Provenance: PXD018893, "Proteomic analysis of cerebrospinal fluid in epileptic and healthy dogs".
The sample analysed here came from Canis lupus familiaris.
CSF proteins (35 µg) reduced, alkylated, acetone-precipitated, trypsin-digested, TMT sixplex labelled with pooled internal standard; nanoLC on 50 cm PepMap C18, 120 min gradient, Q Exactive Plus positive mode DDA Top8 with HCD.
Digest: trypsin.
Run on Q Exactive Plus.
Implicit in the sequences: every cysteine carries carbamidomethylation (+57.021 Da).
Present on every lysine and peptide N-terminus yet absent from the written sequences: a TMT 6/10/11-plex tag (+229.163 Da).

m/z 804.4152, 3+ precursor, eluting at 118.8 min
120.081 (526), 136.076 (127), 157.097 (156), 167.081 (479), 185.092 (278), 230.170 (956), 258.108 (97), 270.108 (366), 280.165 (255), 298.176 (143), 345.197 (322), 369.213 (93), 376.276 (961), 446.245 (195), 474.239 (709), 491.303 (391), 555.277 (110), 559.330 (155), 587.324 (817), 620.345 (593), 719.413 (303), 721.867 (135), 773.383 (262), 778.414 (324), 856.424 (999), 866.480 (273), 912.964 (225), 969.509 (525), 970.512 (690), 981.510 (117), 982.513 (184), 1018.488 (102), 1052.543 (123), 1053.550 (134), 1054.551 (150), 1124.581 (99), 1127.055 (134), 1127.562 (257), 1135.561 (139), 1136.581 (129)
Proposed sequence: no confident match
Observed mass: 2410.224 Da